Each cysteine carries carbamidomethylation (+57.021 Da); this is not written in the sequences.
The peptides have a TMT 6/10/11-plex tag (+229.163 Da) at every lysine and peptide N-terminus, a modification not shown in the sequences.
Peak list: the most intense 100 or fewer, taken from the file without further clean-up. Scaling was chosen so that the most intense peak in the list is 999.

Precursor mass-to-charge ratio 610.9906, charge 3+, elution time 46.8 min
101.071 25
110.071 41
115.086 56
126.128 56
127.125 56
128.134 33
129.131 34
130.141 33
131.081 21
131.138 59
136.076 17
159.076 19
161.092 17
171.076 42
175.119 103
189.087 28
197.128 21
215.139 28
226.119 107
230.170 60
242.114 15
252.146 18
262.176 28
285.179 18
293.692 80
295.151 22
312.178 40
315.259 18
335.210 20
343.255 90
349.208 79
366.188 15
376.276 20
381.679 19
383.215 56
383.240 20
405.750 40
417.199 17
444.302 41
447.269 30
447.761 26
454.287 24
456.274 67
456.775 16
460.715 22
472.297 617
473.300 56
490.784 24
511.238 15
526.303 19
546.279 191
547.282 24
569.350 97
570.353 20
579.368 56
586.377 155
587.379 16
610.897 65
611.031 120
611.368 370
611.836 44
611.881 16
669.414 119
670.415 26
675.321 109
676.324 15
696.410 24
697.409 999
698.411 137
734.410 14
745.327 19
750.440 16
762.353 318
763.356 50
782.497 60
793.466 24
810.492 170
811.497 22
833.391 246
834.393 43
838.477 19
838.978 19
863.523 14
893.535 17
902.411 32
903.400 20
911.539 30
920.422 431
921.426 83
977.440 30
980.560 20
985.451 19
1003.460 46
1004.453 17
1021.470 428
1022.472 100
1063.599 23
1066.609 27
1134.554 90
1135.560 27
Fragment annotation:
* 101.07 = immonium Q
* 110.07 = immonium H
* 126.13 = reporter ion
* 127.13 = reporter ion
* 128.13 = reporter ion
* 129.13 = reporter ion
* 130.14 = reporter ion
* 131.08 = int SA-CO
* 131.14 = reporter ion
* 136.08 = immonium Y
* 159.08 = int SA
* 161.09 = int TS-CO
* 171.08 = int TS-H2O
* 175.12 = y1+
* 189.09 = int TS
* 197.13 = int IT-H2O
* 215.14 = int IT
* 226.12 = int PQ
* 230.17 = whole tag
* 295.15 = y2-NH3+
* 312.18 = y2+
* 315.26 = a1+
* 343.26 = b1+
* 366.19 = y3-NH3+
* 381.68 = y6++
* 383.22 = y3+
* 417.20 = y7++
* 444.30 = a2+
* 454.29 = b2-H2O+
* 460.72 = y8++
* 472.30 = b2+
* 473.30 = b2+ isotope
* 511.24 = y9++
* 546.28 = y4+
* 547.28 = y4+ isotope
* 569.35 = b3+
* 570.35 = b3+ isotope
* 669.41 = a4+
* 670.42 = a4+ isotope
* 675.32 = y5+
* 676.32 = y5+ isotope
* 697.41 = b4+
* 698.41 = b4+ isotope
* 745.33 = y6-NH3+
* 762.35 = y6+
* 763.36 = y6+ isotope
* 782.50 = a5+
* 793.47 = b5-NH3+
* 810.49 = b5+
* 811.50 = b5+ isotope
* 833.39 = y7+
* 834.39 = y7+ isotope
* 893.54 = b6-H2O+
* 902.41 = y8-H2O+
* 903.40 = y8-NH3+
* 911.54 = b6+
* 920.42 = y8+
* 921.43 = y8+ isotope
* 980.56 = b7-H2O+
* 1003.46 = y9-H2O+
* 1021.47 = y9+
* 1022.47 = y9+ isotope
* 1134.55 = y10+
* 1135.56 = y10+ isotope
Plausible peptides: {"LEPQITSASEYAHR": 0.99}
Modified residues: only the fixed ones
Molecular formula: C77[13C]4H128N21[15N]O26
Precursor mass error: +1.4 ppm
Intensity explained: 78%
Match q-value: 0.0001
From protein: Perilipin (PLIN3, A0ABI8AS21)
Observed mass: 1829.950 Da
Order taken from the database: none

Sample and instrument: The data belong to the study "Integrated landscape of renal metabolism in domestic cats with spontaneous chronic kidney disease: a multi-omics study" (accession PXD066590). Taxon: Felis catus. Recorded for this sample: material: kidney medulla. Proteolytic enzyme: trypsin. Data were collected on Orbitrap Fusion Lumos.